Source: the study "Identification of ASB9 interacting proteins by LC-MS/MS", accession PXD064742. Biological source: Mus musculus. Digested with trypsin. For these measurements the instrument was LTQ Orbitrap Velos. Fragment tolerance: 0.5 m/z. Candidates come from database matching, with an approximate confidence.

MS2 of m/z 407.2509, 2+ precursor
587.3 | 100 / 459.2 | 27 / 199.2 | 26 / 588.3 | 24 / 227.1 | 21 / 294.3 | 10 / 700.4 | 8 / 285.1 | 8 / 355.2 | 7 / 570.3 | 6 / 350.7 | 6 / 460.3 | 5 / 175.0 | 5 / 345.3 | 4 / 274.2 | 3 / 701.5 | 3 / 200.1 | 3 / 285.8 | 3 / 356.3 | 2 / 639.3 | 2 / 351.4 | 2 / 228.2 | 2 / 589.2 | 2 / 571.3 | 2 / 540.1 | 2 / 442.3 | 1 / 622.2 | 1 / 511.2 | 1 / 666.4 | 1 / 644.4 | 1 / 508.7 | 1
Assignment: ILQNAVR [0.99]
Molecular formula: C35H64N12O10
Precursor mass error: +0.5 ppm
Protein match: Cleavage and polyadenylation specificity factor subunit 1 (Cpsf1, Q9EPU4)
Location: 1388-1394
Protein's organism: Mus musculus
Neutral mass: 812.487 Da
Stretches of unproven order: none
Ion assignments:
y1: 175.0
y2: 274.2
y3: 345.3
y4: 459.2
y5: 587.3
y5(2+): 294.3
y6: 700.4
y6(2+): 350.7
b2: 227.1
b3: 355.2
b6: 639.3
y5-NH3: 570.3
a2: 199.2
b3+i: 356.3
y4+i: 460.3
y5-NH3+i: 571.3
y5+i: 588.3
y6+i: 701.5